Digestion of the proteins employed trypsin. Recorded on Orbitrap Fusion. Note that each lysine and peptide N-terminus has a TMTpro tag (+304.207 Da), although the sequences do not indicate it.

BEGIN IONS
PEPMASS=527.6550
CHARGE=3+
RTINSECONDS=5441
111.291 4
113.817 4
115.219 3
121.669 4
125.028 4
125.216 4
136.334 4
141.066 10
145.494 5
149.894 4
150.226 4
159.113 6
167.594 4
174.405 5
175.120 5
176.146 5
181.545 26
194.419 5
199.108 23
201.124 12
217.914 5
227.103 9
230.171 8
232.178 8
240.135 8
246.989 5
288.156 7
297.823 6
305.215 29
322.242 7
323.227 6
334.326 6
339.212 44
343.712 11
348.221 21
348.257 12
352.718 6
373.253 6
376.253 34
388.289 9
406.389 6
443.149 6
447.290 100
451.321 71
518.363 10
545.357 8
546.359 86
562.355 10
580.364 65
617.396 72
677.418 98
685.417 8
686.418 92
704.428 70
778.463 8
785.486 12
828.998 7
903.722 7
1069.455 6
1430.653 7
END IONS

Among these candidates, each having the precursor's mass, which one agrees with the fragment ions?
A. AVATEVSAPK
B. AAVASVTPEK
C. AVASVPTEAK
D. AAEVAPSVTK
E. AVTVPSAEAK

Select B (AAVASVTPEK). Ion types: b and y; matched: 3 for A, 10 for B, 3 for C, 3 for D and 2 for E.

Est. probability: 99%
Peak annotations:
- 451.321: y1
- 580.364: y2
- 677.418: y3
- 339.212: y3^2+
- 778.463: y4
- 376.253: b1
- 447.290: b2
- 546.359: b3
- 617.396: b4
- 704.428: b5
- 562.355: y2-18
- 686.418: b5-18
- 785.486: b6-18
- 348.257: a1
- 518.363: a3
- 199.108: TP internal
- 201.124: VT internal
- 227.103: PE internal
- 288.156: SVT internal
- 305.215: tag ion